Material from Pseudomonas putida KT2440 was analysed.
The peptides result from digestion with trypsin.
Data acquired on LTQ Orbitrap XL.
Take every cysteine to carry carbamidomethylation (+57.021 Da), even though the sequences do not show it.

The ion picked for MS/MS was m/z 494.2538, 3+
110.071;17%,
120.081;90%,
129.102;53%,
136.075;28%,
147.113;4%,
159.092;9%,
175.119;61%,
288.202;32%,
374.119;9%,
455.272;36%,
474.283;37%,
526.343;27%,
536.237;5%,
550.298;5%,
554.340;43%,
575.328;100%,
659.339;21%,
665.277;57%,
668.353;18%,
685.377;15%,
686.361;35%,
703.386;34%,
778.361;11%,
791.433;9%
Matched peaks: 175.119 = y1 +R | 288.202 = y2 +L | 474.283 = y3 +W | 575.328 = y4 +T | 703.386 = y5 +Q | 536.237 = b4 | 665.277 = b5 +E | 778.361 = b6 +L | 685.377 = y5-H2O | 686.361 = y5-NH3 | 374.119 = int(DEE) | 136.075 = Imm-Y | 159.092 = Imm-W
Candidate: KYDEELQTWLR, probability 99%
Modified residues: none
Calculated mass: 1479.7358 Da
Mass error: +2.5 ppm
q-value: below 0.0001
Organism: Pseudomonas putida